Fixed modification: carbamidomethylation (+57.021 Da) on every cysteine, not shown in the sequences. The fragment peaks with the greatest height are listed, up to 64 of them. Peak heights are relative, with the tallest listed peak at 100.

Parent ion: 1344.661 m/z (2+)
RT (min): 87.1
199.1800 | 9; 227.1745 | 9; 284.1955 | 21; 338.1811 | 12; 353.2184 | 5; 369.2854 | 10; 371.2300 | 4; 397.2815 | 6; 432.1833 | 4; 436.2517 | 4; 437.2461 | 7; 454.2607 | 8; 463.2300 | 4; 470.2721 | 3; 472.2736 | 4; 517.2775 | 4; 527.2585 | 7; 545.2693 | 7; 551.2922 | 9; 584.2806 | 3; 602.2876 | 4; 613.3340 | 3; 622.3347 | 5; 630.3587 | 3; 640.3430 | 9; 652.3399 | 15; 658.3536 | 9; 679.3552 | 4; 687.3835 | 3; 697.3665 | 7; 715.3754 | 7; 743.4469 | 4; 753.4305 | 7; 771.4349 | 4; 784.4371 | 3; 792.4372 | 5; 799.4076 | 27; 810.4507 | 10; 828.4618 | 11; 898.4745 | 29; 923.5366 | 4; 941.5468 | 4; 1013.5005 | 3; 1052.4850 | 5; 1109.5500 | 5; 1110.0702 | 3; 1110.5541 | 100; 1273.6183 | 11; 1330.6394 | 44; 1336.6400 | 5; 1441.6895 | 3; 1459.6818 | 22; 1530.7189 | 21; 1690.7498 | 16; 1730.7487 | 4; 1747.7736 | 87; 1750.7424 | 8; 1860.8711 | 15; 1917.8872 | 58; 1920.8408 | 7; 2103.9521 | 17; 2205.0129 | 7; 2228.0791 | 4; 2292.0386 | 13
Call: LIGISTWGIGCAEGYPDVFTNVYR
Est. probability: 0.99
Elemental formula: C123H182N30O36S | Monoisotopic mass: 2687.3054 Da | Bond coverage: 21 of 23 | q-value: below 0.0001 | Protein match: Peptidase S1 domain-containing protein (100114610, A0A7M7IQW6) | Organism: Nasonia vitripennis | Precursor neutral mass: 2687.307 Da | Order not fixed by the main ion series: Y23-R24
Labelled peaks: a2 at 199.1800; b2 at 227.1745; b3 at 284.1955; y2 at 338.1811; a4 at 369.2854; internal IGIS at 371.2300; b4 at 397.2815; internal STWG at 432.1833; y3 at 437.2461; y4 at 551.2922; y5 at 652.3399; a7 at 743.4469; b7-18 at 753.4305; b7 at 771.4349; y6 at 799.4076; b8-18 at 810.4507; b8 at 828.4618; y7 at 898.4745; b9-18 at 923.5366; b9 at 941.5468; y8 at 1013.5005; y18^2 at 1052.4850; y9 at 1110.5541; y10 at 1273.6183; y11 at 1330.6394; y12 at 1459.6818; y13 at 1530.7189; y14 at 1690.7498; y15-17 at 1730.7487; y15 at 1747.7736; y16 at 1860.8711; y17 at 1917.8872; y18 at 2103.9521; y19 at 2205.0129; y20 at 2292.0386

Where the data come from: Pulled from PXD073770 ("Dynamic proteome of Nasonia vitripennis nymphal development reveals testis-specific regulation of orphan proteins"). Organism: Nasonia vitripennis. Digestion of the proteins employed trypsin. The instrument used was Q Exactive HF.